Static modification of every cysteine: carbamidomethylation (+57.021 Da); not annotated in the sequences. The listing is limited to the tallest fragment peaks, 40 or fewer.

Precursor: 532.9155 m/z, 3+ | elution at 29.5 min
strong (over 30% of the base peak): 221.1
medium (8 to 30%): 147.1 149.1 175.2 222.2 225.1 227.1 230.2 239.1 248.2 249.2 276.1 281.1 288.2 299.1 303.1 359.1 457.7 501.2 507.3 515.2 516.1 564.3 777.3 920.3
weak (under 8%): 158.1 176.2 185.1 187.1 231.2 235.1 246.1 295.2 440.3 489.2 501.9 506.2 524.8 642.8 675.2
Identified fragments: 147.1 [y1] | 248.2 [y2] | 239.1 [y4(2+)] | 564.3 [y5] | 777.3 [y7] | 457.7 [y8(2+)] | 515.2 [y9(2+)] | 249.2 [b2] | 230.2 [y2-18] | 359.1 [y3-17] | 506.2 [y9-18(2+)] | 221.1 [a2]
Matches:
#1 TFATM[Oxidation]DHNVSTQTK (confidence 99%)
Modifications: oxidation on M5
Molecular formula: C66H105N19O25S
Monoisotopic mass: 1595.7250 Da
Explained intensity: 48%
Bonds covered: 8 of 13
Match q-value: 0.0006
Organism: Escherichia coli
Neutral mass: 1595.725 Da
Stretches of unproven order: T1-F2, A3-M5, N8-V9, T11-Q12

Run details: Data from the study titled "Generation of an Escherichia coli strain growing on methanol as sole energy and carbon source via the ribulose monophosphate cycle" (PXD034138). The biological material was derived from Escherichia coli. Sample conditions: material: cells. Proteolysis was carried out with trypsin. Measurements were performed with Orbitrap Fusion Lumos as the instrument. Fragment m/z values are accurate only to about 0.5.